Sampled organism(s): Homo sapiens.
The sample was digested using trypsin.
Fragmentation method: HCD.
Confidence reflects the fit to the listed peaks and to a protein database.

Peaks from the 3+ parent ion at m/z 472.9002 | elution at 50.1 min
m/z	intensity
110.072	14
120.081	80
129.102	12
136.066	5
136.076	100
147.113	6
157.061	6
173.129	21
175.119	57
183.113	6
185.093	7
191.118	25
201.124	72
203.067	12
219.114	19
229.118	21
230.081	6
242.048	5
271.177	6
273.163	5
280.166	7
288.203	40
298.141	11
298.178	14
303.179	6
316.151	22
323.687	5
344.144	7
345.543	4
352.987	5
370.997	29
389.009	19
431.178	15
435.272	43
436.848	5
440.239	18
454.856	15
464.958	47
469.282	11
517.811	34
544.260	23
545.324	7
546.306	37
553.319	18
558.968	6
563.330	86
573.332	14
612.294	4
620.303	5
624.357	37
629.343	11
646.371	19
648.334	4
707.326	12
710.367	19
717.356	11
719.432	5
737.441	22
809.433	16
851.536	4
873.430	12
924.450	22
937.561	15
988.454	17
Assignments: 175.119 is y1 +R; 288.203 is y2 +I; 435.272 is y3 +F; 563.330 is y4 +Q; 710.367 is y5 +M(ox); 873.430 is y6 +Y; 988.454 is y7 +D; 201.124 is b2 +LS; 316.151 is b3 +D; 544.260 is b5 +LD; 707.326 is b6 +Y; 271.177 is y2-NH3; 546.306 is y4-NH3; 646.371 is y5-CH4SO; 809.433 is y6-CH4SO; 183.113 is b2-H2O; 298.141 is b3-H2O; 173.129 is a2; 203.067 is internal SD; 229.118 is internal DL; 344.144 is internal DLD; 431.178 is internal SDLD; 120.081 is Imm-F; 136.076 is Imm-Y
First choice: LSDLDYM(ox)QFIR [confident, 99%]
Elemental formula: C63H97N15O20S | Precursor mass error: +2.3 ppm | Bonds covered: 9 of 10 | Protein: Small ribosomal subunit protein uS9m (MRPS9, P82933) | Observed mass: 1415.679 Da | Order not fixed by the main ion series: L1-S2